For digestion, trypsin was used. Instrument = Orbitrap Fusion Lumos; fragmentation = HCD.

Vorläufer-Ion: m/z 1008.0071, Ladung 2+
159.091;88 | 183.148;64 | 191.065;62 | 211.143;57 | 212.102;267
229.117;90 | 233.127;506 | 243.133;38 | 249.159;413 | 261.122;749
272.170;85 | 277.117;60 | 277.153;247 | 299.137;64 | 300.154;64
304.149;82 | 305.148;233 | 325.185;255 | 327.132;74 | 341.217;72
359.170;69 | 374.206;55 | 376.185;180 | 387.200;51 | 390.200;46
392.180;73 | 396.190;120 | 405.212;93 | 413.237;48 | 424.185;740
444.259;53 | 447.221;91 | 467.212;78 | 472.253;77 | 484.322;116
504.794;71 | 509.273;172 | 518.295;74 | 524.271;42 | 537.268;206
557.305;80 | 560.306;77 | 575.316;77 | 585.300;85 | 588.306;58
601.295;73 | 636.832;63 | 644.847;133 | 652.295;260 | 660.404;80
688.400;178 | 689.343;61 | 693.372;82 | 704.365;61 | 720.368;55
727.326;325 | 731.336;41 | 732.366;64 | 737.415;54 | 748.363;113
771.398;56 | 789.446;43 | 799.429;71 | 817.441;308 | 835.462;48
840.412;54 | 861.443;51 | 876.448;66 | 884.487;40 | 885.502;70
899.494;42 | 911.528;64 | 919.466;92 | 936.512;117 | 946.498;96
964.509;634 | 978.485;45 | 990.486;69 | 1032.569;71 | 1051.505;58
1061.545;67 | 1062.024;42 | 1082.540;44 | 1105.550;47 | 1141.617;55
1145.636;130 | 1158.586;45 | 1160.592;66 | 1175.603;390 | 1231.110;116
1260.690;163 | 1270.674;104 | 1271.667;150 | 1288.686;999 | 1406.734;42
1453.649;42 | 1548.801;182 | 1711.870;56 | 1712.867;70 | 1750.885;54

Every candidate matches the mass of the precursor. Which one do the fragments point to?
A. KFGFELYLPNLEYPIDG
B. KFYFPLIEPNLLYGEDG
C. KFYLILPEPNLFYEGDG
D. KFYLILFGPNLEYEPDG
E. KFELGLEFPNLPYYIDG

Answer: E

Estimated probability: 99%
Ion assignments:
ion	m/z
b11	1288.686
internal-PYY	424.185
b8	964.509
b10	1175.603
y6	727.326
b7	817.441
internal-PYYID	652.295
internal-PNL	325.185
internal-LPYY	537.268
b13	1548.801
b6	688.400
a11	1260.690
b11-NH3	1271.667
b11 2+	644.847
a8	936.512
internal-PNLPYY	748.363
b11-H2O	1270.674
b8-H2O	946.498
b3	405.212
internal-FELG	447.221
internal-PNLPY	585.300
y3	304.149
b12 2+	693.372
a6	660.404
b5-H2O	557.305
y4	467.212
b5	575.316
internal-FPNL	472.253
b4	518.295
internal-YID	392.180
b7-H2O	799.429
b14 13C	1712.867
internal-FPN	359.170
internal-ELG	300.154
y2	191.065
y9	1051.505
b10 2+	588.306
b14	1711.870
internal-LPY	374.206
y7	840.412
b3-H2O	387.200
internal-ELGL	413.237
internal-FEL	390.200
b10-NH3	1158.586
a7	789.446